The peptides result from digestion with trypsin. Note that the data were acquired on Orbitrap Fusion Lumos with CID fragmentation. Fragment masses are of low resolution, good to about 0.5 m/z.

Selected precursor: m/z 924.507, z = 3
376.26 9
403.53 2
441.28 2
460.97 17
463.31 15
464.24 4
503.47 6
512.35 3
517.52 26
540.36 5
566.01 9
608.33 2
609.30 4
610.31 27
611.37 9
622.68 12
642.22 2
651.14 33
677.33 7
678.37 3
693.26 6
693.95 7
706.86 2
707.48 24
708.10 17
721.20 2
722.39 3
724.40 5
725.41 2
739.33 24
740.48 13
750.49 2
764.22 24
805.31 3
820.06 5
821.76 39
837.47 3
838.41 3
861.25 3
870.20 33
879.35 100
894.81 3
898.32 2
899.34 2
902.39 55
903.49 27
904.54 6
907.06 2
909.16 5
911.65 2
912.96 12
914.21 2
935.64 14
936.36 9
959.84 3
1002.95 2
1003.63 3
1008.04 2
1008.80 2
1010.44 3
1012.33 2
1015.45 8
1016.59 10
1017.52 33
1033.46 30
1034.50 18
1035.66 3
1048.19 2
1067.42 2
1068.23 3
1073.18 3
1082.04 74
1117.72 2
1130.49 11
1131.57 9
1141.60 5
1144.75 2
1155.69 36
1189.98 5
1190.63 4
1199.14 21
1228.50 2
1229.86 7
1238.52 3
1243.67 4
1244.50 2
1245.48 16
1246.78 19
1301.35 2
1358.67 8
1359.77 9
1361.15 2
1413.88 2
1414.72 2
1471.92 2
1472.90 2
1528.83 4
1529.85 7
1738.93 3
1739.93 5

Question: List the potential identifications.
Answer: (+229.16)-PGGVHQDLPLGLLDDIYEFSK(+229.16)
Probability correct: 0.99

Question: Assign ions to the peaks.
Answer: b15^2 879.35 | b18^2 1082.04 | y5 902.39 | y12^2 or b14^2 821.76 | y13^2 870.20 | b17^2 1017.52 | b11^2 651.14 | b8 1033.46 | y3 610.31 | y5 M+1 903.49 | b8^2 517.52 | y4 739.33 | b13^2 764.22 | b12^2 707.48 | b8 M+1 1034.50 | b7^2 460.97 | y8 1245.48 | y2 463.31 | b16^2 935.64 | y4 M+1 740.48 | b10^2 622.68 | y7 or b9 1130.49 | y3 M+1 611.37 | y1 376.26 | b9^2 or y7^2 566.01 | y9 1358.67 | b5 677.33 | b4 540.36 | y11 1528.83 | y2 M+1 464.24 | b10 1243.67 | b6 805.31 | b5 M+1 678.37 | y4-17 722.39 | b3 441.28 | y16^2 1048.19 | b10 M+1 1244.50

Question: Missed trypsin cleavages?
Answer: There are none.

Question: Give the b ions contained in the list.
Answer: b3, b4, b5, b6, b7, b8, b10, b11, b12, b13, b15, b16, b17 and b18.

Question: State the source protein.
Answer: NADH dehydrogenase [ubiquinone] iron-sulfur protein 2, mitochondrial (Ndufs2, Q91WD5), residues 229 to 249.